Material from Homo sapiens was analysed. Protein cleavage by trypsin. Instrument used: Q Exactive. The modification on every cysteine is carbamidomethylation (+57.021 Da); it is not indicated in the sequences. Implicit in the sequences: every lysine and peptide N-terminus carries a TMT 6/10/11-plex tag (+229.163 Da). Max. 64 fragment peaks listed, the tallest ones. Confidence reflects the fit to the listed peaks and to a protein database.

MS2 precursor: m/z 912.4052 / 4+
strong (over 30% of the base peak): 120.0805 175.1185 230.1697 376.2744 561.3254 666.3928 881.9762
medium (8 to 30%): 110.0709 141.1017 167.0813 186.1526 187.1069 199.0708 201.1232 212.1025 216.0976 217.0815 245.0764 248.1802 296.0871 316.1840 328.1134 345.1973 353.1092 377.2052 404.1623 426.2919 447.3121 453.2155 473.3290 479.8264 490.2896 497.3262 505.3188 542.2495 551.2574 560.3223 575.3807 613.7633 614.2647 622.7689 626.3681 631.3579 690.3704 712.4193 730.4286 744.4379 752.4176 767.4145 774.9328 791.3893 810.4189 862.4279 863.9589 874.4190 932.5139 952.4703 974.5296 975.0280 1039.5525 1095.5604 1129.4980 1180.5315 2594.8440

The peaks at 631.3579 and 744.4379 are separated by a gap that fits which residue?
Spacing 113.0800 -> leucine or isoleucine (L/I), residue mass 113.0841.

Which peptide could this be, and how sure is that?
1) M(ox)LAES(ph)DES(ph)GDEESVSQTDKTELQNTLR: 98%

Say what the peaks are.
y1 175.1185, intact tag 230.1697, y5++ 316.1840, b1 377.2052, b2-CH4SO 426.2919, b2 490.2896, b3-CH4SO 497.3262, b3 561.3254, b4-CH4SO 626.3681, y5 631.3579, y9++ 666.3928, b4 690.3704, y6 744.4379, b6-H3PO4 874.4190, y13++ 881.9762, y8 974.5296, y15++ 975.0280, y16++ 1039.5525, y17-NH3++ 1095.5604

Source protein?
Oxysterol-binding protein 1 (OSBP, P22059), residues 186 to 212.

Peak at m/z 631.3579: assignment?
The peak at m/z 631.3579 is assigned to y5, which represents the last 5 residues (QNTLR), charge 1+.

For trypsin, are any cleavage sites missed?
1 altogether: after K19.

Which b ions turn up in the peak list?
b1, b2, b3 and b4.